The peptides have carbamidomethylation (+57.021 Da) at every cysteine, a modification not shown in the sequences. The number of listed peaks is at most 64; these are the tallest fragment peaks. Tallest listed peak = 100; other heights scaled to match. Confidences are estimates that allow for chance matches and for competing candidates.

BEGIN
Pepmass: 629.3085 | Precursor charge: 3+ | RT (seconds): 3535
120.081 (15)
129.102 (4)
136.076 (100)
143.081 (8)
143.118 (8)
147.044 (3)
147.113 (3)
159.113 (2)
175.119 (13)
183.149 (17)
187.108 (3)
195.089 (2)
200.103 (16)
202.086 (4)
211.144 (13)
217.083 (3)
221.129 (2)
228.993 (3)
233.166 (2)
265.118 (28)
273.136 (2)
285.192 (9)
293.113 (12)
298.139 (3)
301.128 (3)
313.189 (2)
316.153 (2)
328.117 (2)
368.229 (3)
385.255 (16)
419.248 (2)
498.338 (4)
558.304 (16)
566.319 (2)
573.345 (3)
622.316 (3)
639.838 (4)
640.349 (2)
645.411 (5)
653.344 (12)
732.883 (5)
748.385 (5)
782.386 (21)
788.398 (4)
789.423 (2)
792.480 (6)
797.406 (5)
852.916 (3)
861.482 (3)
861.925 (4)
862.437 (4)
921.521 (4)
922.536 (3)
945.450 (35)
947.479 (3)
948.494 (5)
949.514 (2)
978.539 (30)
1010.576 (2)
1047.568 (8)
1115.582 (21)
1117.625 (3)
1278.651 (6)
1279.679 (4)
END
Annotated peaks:
120.081 → Imm-F
136.076 → Imm-Y
159.113 → internal SV-CO
175.119 → y1
183.149 → internal IP-CO
187.108 → internal SV
195.089 → internal HG
211.144 → internal IP
217.083 → internal Q[+0.9840]S
265.118 → a2
273.136 → internal YH-CO
293.113 → b2
301.128 → internal YH
368.229 → y3-NH3
385.255 → y3
498.338 → y4
558.304 → y9 2+
639.838 → y10 2+
645.411 → y5
732.883 → y12 2+
788.398 → y13-H2O 2+
792.480 → y6
797.406 → y13 2+
852.916 → y14-H2O 2+
861.925 → y14 2+
921.521 → y7
978.539 → y8
1115.582 → y9
1278.651 → y10
ID: YEQ[+0.9840]SVYHGEFFIPLR
ID confidence: high
Modifications: deamidation on Q3 | Elemental formula: C90H124N20O25 | Mass error: -0.5 ppm | Matched intensity: 64% | Backbone bonds with an ion: 12 of 14 | Measured neutral mass: 1884.904 Da | Residues the ladder does not order: S4-V5, P13-L14

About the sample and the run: Recorded for this sample: organism: Metallosphaera javensis; material: whole cells; treatment: none (host monoculture). The digestion used trypsin. Instrument and fragmentation method: Orbitrap Exploris 480, HCD.